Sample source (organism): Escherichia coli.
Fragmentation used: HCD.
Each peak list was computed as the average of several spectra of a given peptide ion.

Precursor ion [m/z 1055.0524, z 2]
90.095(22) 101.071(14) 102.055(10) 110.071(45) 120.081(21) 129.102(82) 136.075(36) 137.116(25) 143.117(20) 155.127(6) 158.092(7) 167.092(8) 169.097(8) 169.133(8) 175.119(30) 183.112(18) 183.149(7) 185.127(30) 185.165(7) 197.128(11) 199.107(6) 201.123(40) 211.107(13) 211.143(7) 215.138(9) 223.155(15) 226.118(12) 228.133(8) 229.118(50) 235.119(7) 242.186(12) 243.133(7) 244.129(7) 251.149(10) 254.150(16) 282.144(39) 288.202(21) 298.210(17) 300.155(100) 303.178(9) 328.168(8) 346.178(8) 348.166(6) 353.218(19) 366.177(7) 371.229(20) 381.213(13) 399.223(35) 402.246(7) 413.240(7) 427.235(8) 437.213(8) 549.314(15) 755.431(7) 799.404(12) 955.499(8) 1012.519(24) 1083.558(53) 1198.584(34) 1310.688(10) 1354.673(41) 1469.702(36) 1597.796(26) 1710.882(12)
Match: EVAVIKDGVDAGGSYVFVQR
Confidence: 99%
Modifications: none
Molecular formula: C94H149N25O30
Theoretical neutral mass: 2108.0902 Da
Bond coverage: 14 of 19
From protein: Dye-decolorizing peroxidase YfeX (yfeX, P76536)
Position in protein: 156-175
Taxon: Escherichia coli
Peak annotations:
- 175.119: y1
- 303.178: y2
- 402.246: y3
- 549.314: y4
- 955.499: y8
- 1012.519: y9
- 1083.558: y10
- 1198.584: y11
- 1354.673: y13
- 1469.702: y14
- 1597.796: y15
- 799.404: y15++
- 1710.882: y16
- 229.118: b2
- 300.155: b3
- 399.223: b4
- 755.431: b7
- 158.092: y1-NH3
- 211.107: b2-H2O
- 282.144: b3-H2O
- 381.213: b4-H2O
- 102.055: a1
- 201.123: a2
- 371.229: a4
- 228.133: int VQ
- 242.186: int IK
- 244.129: int KD
- 101.071: imm Q
- 120.081: imm F
- 136.075: imm Y